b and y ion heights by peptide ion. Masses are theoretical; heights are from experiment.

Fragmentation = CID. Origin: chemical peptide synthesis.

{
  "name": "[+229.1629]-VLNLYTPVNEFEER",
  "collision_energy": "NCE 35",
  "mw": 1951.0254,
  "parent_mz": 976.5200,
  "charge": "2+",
  "mass": [304.162,329.239,433.204,442.323,556.366,580.273,642.299,669.450,709.315,823.358,832.513,922.427,933.561,1019.479,1120.527,1129.682,1243.725,1283.590,1372.767,1396.674,1510.717,1519.836,1623.801,1648.878,1777.921],
  "i": [0.14,0.35,0.02,0.33,0.80,0.29,0.22,0.73,0.05,0.11,0.80,0.03,0.90,1.00,0.68,0.13,0.07,0.86,0.21,0.30,0.47,0.05,0.55,0.20,0.18],
  "ann": ["y2","b1","y3","b2","b3","y4","y10^2","b4","y5","y6","b5","y7","b6","y8","y9","b8","b9","y10","b10","y11","y12","b11","y13","b12","b13"]
}

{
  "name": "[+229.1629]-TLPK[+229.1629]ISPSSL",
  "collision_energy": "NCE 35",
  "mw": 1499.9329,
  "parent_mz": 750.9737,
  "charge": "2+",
  "mass": [331.218,403.219,444.302,490.251,506.352,529.326,549.868,585.868,598.394,641.910,685.426,898.613,960.593,1011.697,1057.646,1098.729,1170.729],
  "i": [0.25,0.10,0.36,0.07,0.48,0.02,0.76,0.02,0.04,0.43,0.43,0.10,0.04,0.18,1.00,0.24,0.25],
  "ann": ["b1","y4","b2","y5","b5^2","y8^2","b6^2","y9^2","b7^2","b8^2","b9^2","b4","y7","b5","y8","b6","y9"]
}

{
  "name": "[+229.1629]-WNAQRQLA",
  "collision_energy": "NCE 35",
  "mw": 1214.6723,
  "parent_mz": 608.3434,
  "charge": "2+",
  "mass": [203.139,331.198,416.250,443.248,487.299,507.278,530.292,563.820,601.330,615.357,686.394,729.388,800.437,885.489,1013.548],
  "i": [0.02,0.02,0.22,0.89,0.11,0.75,0.30,1.00,0.26,0.05,0.15,0.40,0.44,0.10,0.02],
  "ann": ["y2","y3","b1","b5^2","y4","b6^2","b2","b7^2","b3","y5","y6","b4","y7","b5","b6"]
}

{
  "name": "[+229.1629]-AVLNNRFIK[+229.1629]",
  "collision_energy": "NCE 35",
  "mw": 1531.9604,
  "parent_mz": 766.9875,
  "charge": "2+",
  "mass": [301.207,376.276,400.276,449.277,453.790,489.360,510.811,513.360,522.811,567.353,579.353,616.887,627.403,636.428,741.446,792.529,897.547,906.572,1020.615,1044.615,1133.699,1157.699,1232.768],
  "i": [0.67,1.00,0.69,0.26,0.06,0.29,0.05,0.41,0.18,0.13,0.20,0.20,0.31,0.61,0.22,0.16,0.31,0.27,0.50,0.18,0.62,0.67,0.67],
  "ann": ["b1","y1","b2","b6^2","y5^2","y2","y6^2","b3","b7^2","y7^2","b8^2","y8^2","b4","y3","b5","y4","b6","y5","y6","b7","y7","b8","y8"]
}

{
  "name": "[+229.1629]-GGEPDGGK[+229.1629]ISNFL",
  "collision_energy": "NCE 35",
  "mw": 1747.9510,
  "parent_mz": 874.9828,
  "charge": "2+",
  "mass": [287.192,344.213,473.256,475.797,480.245,570.308,578.822,590.332,635.364,638.859,678.880,685.335,703.380,731.891,735.901,742.357,799.378,809.435,950.587,1007.609,1064.630,1156.636,1179.657,1269.720,1276.710,1356.752,1405.752,1462.774],
  "i": [0.04,0.10,0.37,0.01,0.01,0.06,0.13,0.02,0.20,0.09,0.17,1.00,0.07,0.03,0.62,0.12,0.07,0.59,0.05,0.04,0.95,0.04,0.03,0.02,0.37,0.02,0.02,0.03],
  "ann": ["b1","b2","b3","y6^2","y4","b4","b8^2","y9^2","b9^2","y10^2","b10^2","b5","y11^2","y12^2","b11^2","b6","b7","b12^2","y6","y7","y8","b8","y9","b9","y10","b10","y11","y12"]
}

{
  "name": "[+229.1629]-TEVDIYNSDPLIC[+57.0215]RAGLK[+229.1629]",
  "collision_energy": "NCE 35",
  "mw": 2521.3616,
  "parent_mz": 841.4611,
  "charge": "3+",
  "mass": [331.218,376.276,460.260,546.381,559.329,617.418,628.889,674.356,729.919,787.440,868.472,925.014,933.550,950.503,953.483,982.527,1032.062,1064.546,1074.054,1096.583,1256.771,1266.605],
  "i": [0.01,0.03,0.03,0.03,0.02,0.04,1.00,0.15,0.01,0.08,0.03,0.15,0.01,0.03,0.01,0.03,0.04,0.02,0.01,0.02,0.03,0.41],
  "ann": ["b1","y1","b2","y3","b3","y4","y9^2","b4","y11^2","b5","y13^2","y14^2","y6","b6","b14^2","y15^2","y16^2","b7","b17^2","y17^2","y9","b9"]
}

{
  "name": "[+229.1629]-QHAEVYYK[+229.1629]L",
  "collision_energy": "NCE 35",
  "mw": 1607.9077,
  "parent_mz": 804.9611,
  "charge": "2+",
  "mass": [358.229,489.360,495.288,560.785,566.325,626.350,652.423,695.367,739.414,794.436,815.486,914.555,957.499,1043.597,1114.635,1120.562,1251.693],
  "i": [0.31,0.20,0.19,0.02,0.24,0.10,0.30,0.41,1.00,0.15,0.33,0.24,0.24,0.36,0.37,0.14,0.50],
  "ann": ["b1","y2","b2","b7^2","b3","y8^2","y3","b4","b8^2","b5","y4","y5","b6","y6","y7","b7","y8"]
}